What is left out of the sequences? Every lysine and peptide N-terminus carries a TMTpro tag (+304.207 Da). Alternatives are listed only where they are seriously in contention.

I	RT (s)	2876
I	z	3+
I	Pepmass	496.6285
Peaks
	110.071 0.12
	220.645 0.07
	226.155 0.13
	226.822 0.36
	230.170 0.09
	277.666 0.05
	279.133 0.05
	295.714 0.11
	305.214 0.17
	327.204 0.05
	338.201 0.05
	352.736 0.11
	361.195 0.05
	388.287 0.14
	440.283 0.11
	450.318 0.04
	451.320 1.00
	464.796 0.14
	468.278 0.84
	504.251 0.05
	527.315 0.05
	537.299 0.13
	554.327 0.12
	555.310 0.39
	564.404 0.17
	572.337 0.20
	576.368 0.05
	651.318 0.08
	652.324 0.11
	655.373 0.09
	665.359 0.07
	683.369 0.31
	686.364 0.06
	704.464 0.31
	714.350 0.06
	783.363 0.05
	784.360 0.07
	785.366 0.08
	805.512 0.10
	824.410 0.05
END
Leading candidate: YSQTGT[-18.0106]LK (0.85); YSQT[-18.0106]GTLK (0.05)
Formula: C55[13C]14H112N12[15N]4O19 | Monoisotopic mass: 1486.8641 Da | Error: -0.3 ppm | Intensity explained: 62% | Cleavages seen: 6 of 7 | Measured neutral mass: 1486.864 Da | Residues the ladder does not order: G5-T6
Matched peaks, assuming the first:
* 451.320 = y1
* 564.404 = y2
* 704.464 = y4
* 352.736 = y4++
* 805.512 = y5
* 468.278 = b1
* 555.310 = b2
* 683.369 = b3
* 537.299 = b2-H2O
* 665.359 = b3-H2O
* 824.410 = b5-NH3
* 440.283 = a1
* 527.315 = a2
* 655.373 = a3
* 305.214 = intact tag

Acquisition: Enzyme used for proteolysis: trypsin. Which instrument? Orbitrap Fusion Lumos.